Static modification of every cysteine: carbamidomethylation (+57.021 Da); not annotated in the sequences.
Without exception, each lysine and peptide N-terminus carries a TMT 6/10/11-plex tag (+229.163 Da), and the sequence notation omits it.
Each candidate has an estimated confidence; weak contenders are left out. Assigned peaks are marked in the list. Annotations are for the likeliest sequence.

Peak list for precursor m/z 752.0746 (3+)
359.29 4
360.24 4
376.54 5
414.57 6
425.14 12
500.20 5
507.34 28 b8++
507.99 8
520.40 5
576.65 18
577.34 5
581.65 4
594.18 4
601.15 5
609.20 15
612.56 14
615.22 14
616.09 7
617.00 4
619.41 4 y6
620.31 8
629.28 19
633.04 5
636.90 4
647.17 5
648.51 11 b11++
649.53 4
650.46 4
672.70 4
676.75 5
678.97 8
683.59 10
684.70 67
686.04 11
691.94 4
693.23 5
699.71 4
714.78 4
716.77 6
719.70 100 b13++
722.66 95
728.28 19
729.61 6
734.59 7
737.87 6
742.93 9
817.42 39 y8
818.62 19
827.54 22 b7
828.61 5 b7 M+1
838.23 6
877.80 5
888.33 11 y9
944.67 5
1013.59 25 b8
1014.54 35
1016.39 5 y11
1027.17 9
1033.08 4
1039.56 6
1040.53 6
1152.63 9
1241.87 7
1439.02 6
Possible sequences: {"TIAVGGVWPQGAAPTGPFDIA": 0.90}
Modifications: only the fixed ones
Chemical formula: C102[13C]4H161N24[15N]O29
Mass error: +1.0 ppm
Matched intensity: 30%
Backbone bonds with an ion: 7 of 20
Source protein: Maltase 1 (PAPYR_929, A0ABQ8UY51)
Taxon: Paratrimastix pyriformis
Peptide ends: one end was not made by the enzyme
Residues whose order the peaks leave open: T1-V7, P9-Q10, P14-T15, G16-A21

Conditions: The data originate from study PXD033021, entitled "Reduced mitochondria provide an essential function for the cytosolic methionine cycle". Source species: Paratrimastix pyriformis. Cleavage enzyme: trypsin. Fragmentation: CID; instrument: Orbitrap Fusion. Fragment tolerance: 0.5 m/z.